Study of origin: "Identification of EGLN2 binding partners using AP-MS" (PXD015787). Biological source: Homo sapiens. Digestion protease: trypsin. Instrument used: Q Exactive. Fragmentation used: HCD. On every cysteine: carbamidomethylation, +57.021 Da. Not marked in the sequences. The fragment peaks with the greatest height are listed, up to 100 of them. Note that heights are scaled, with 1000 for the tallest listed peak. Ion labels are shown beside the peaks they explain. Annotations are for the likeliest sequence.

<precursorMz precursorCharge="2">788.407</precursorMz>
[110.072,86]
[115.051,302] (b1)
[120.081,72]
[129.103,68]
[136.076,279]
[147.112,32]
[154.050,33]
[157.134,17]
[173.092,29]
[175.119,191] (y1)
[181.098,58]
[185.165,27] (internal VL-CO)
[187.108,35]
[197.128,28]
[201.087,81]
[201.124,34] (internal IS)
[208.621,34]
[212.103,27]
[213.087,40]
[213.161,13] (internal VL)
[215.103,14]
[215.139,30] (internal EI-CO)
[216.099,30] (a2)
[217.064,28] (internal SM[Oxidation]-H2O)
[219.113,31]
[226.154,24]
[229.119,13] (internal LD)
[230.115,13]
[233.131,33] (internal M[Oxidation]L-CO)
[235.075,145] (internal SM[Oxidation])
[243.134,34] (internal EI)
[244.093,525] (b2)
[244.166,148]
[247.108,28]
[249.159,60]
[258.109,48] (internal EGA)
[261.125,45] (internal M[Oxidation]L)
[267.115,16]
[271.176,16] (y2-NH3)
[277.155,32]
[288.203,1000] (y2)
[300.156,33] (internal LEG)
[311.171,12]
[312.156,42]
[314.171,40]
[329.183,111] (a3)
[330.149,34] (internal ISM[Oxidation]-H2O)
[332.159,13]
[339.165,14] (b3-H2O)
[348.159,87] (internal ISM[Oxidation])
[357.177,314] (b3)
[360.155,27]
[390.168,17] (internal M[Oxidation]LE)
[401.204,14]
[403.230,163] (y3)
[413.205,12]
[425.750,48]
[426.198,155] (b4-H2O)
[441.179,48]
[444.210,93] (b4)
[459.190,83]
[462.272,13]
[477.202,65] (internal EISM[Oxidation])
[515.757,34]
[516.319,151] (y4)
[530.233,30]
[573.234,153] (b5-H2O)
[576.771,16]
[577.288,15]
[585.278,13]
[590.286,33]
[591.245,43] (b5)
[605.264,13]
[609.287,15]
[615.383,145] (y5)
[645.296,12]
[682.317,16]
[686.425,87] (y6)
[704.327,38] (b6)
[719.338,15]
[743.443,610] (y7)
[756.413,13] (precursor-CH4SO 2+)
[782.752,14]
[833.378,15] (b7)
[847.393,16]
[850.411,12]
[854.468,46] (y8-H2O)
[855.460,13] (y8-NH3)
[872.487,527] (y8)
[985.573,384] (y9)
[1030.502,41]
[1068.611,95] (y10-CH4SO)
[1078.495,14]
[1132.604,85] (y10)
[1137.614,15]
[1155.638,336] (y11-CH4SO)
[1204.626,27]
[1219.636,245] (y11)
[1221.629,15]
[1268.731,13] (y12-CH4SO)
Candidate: [Carbamyl]-AEISM[Oxidation]LEGAVLDIR (85%)
Cleavages seen: 13 of 13
Taxon: Schistosoma japonicum